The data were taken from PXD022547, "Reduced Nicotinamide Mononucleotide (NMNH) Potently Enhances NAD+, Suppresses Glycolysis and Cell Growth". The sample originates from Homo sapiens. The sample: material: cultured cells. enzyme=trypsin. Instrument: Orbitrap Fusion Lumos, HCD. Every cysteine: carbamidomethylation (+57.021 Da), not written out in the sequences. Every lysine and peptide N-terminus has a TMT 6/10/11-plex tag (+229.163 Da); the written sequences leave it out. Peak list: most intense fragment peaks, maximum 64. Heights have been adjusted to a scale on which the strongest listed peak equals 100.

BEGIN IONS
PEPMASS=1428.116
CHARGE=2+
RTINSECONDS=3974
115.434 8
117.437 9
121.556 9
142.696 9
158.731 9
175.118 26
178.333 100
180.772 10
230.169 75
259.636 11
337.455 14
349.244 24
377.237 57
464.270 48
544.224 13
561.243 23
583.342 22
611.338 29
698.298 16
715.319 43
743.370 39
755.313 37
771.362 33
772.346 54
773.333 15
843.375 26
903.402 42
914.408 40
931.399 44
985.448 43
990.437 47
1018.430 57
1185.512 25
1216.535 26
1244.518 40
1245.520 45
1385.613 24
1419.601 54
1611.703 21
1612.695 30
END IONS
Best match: FSFCCSPEPEAEAEAAAGPGPCER
Chance of being right: 99%
Not ruled out: nothing close
Modifications: only the fixed ones
Calculated monoisotopic mass: 2854.2200 Da
Matched intensity: 82%
Bonds covered: 15 of 23
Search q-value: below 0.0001
Protein: Sequestosome-1 (SQSTM1, Q13501)
Position in protein: 23-46
Protein's organism: Homo sapiens
Observed mass: 2854.217 Da
Residues the ladder does not order: P7-E8, P9-E10, A11-E14, P19-G20, P21-E23
What each peak is:
y1	175.118
y4	561.243
y6	715.319
y7	772.346
y8	843.375
y9	914.408
y10	985.448
y14	1385.613
y16	1611.703
b1	377.237
b2	464.270
b3	611.338
b4	771.362
b5	931.399
b6	1018.430
b8	1244.518
y6-NH3	698.298
y7-NH3	755.313
a1	349.244
a3	583.342
a4	743.370
a5	903.402
a6	990.437
a8	1216.535
precursor-NH3++	1419.601
tag ion	230.169
b8 iso1	1245.520
y16 iso1	1612.695